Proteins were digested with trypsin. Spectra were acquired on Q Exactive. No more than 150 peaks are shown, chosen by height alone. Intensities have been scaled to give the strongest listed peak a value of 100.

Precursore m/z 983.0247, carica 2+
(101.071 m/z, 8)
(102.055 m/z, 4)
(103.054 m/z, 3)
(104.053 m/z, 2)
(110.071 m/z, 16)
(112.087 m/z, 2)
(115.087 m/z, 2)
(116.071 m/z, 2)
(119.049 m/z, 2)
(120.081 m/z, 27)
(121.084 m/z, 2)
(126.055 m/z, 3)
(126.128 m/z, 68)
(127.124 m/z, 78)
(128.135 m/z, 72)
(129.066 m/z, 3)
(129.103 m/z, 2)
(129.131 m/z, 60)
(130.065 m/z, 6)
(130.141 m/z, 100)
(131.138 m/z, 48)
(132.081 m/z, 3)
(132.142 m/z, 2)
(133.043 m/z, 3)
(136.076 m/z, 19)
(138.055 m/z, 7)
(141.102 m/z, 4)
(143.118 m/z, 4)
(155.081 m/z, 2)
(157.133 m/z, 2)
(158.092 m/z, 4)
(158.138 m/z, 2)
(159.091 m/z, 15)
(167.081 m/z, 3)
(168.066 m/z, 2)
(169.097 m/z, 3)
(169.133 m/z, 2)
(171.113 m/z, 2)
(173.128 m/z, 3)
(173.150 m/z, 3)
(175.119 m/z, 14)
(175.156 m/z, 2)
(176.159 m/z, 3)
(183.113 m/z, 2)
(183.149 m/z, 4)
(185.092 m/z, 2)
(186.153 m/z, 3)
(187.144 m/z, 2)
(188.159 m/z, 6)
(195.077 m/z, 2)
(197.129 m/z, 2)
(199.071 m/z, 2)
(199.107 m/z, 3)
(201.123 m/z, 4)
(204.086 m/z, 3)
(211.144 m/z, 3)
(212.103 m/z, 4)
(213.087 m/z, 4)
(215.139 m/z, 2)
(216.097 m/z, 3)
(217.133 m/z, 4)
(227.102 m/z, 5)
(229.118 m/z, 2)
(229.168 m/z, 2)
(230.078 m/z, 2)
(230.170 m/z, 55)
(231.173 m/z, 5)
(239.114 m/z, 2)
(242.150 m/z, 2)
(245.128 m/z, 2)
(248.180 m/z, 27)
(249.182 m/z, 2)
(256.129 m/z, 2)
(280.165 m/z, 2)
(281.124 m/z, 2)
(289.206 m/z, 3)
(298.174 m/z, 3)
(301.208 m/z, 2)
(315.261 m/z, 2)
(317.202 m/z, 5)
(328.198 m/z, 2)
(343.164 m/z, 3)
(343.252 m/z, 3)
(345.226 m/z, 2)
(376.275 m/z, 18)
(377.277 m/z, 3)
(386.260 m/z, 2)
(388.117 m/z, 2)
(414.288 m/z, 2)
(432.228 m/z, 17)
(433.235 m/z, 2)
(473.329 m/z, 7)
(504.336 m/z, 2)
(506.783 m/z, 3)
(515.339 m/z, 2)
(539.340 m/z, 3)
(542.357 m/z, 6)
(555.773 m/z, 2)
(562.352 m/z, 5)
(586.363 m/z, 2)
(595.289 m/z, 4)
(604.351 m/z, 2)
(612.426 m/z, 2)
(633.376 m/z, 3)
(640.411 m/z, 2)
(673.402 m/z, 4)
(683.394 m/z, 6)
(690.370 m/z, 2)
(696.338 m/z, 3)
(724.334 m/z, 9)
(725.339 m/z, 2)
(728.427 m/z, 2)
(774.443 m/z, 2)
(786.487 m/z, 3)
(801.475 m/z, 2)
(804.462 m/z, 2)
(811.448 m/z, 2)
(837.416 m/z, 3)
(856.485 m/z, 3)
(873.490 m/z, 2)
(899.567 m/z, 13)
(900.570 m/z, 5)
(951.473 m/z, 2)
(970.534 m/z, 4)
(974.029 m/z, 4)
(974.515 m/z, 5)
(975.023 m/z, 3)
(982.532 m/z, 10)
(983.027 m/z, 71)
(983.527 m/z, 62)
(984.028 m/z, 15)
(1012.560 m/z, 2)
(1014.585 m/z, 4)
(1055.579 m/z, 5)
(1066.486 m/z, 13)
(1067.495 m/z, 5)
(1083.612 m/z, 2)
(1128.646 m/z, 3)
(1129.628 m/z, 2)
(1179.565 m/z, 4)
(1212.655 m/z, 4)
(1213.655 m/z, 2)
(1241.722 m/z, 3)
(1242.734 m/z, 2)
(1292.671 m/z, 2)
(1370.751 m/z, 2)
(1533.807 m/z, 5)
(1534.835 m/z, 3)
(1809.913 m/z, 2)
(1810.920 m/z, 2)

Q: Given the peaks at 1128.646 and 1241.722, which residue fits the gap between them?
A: A gap of 113.076 fits leucine or isoleucine (L/I), residue mass 113.084.

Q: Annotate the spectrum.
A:
  175.119 y1 +R
  345.226 y3 +GI
  586.363 y5 +QL
  673.402 y6 +S
  786.487 y7 +L
  899.567 y8 +I
  1014.585 y9 +D
  1128.646 y10 +N
  1241.722 y11 +L
  1370.751 y12 +E
  1533.807 y13 +Y
  317.202 b1 +(tmt)-S
  432.228 b2 +N(deam)
  595.289 b3 +Y
  724.334 b4 +E
  837.416 b5 +L
  951.473 b6 +N
  1066.486 b7 +D
  1179.565 b8 +I
  1292.671 b9 +L
  158.092 y1-NH3
  328.198 y3-NH3
  289.206 a1
  696.338 a4
  974.029 p-H2O 2+
  974.515 p-NH3 2+
  983.027 p 2+
  101.071 imm Q
  102.055 imm E
  112.087 imm R-NH3
  136.076 imm Y
  230.170 whole tag
  126.128 reporter ion
  127.124 reporter ion
  128.135 reporter ion
  129.131 reporter ion
  130.141 reporter ion
  131.138 reporter ion
  132.142 reporter ion iso1
  231.173 whole tag iso1
  433.235 b2 iso1
  725.339 b4 iso1
  900.570 y8 iso1
  975.023 p-NH3 2+ iso1
  983.527 p 2+ iso1
  984.028 p 2+ iso2
  1067.495 b7 iso1
  1242.734 y11 iso1

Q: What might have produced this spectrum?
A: (tmt)-SN(deam)YELNDILSQLGIR 99%

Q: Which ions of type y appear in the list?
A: y1, y3, y5, y6, y7, y8, y9, y10, y11, y12 and y13.